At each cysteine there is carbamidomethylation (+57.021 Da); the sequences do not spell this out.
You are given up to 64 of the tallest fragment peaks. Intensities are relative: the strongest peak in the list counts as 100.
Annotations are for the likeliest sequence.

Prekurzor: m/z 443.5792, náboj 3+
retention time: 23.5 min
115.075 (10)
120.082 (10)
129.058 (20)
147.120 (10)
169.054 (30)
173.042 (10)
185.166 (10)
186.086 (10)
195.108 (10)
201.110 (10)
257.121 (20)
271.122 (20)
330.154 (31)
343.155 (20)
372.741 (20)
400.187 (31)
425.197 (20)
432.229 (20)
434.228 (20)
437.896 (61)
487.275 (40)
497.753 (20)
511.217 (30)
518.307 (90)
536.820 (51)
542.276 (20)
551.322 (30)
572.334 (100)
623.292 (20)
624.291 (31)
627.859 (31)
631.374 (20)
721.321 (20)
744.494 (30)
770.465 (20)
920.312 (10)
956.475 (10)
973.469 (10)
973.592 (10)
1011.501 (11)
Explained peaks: [(518.307, "y4"), (631.374, "y5 +I"), (744.494, "y6 +L"), (372.741, "y6 2+"), (487.275, "y8 2+ +ND"), (536.820, "y9 2+ +V"), (572.334, "y10 2+ +A"), (186.086, "b2 +GQ"), (257.121, "b3 +A"), (627.859, "y11-NH3 2+"), (437.896, "precursor-NH3 3+"), (400.187, "internal AVND")]
Proposed peptide: GQAVNDLITNRK
Conf.: firm
Next best: nothing close
Modified residues: none
Formula: C55H97N19O19
Theoretical neutral mass: 1327.7208 Da
Precursor error: -3.8 ppm
Explained intensity: 50%
Bonds covered: 6 of 11
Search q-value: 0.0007
Measured neutral mass: 1327.716 Da

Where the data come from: Enzymatic digestion was performed using trypsin.